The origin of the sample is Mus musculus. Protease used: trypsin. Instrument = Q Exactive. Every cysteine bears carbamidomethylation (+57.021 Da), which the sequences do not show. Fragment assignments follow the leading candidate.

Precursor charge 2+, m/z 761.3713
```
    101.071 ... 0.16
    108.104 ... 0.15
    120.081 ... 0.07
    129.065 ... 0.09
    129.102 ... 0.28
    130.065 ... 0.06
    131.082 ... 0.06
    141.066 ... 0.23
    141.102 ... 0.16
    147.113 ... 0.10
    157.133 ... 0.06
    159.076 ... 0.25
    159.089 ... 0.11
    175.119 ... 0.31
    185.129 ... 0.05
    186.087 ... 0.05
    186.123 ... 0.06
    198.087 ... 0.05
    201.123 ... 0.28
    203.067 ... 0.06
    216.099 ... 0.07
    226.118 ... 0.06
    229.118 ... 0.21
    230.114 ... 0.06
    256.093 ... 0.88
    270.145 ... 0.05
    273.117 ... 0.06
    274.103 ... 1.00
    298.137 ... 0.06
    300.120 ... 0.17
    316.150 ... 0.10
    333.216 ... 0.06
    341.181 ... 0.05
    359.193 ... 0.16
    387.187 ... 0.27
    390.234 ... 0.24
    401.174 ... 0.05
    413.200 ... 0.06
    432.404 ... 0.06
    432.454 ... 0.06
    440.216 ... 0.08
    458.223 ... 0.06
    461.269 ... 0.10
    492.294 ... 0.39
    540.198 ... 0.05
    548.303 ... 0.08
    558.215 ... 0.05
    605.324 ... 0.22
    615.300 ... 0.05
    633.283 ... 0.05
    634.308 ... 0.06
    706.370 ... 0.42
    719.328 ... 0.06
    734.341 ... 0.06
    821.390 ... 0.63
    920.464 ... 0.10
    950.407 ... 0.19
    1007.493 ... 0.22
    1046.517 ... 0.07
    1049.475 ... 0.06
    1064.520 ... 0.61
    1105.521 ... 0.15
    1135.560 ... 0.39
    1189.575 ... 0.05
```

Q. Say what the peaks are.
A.
147.113  y1+
333.216  y3+
390.234  y4+
461.269  y5+
548.303  y6+
605.324  y7+
706.370  y8+
821.390  y9+
920.464  y10+
1007.493  y11+
1064.520  y12+
1135.560  y13+
159.076  b2+
274.103  b3+
387.187  b4+
458.223  b5+
129.102  y1-H2O+
1046.517  y12-H2O+
141.066  b2-H2O+
256.093  b3-H2O+
440.216  b5-H2O+
131.082  a2+
359.193  a4+
101.071  internal-AG-CO
129.065  internal-AG
157.133  internal-LA-CO
185.129  internal-LA
198.087  internal-AGS-H2O
201.123  internal-DL-CO
203.067  internal-SD
216.099  internal-AGS
229.118  internal-DL
273.117  internal-GSAG
298.137  internal-SDL-H2O
316.150  internal-SDL

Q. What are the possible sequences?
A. {"ASDLAGSVDTGSAGSVK": "99%"}

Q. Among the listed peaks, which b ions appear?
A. b2, b3, b4 and b5.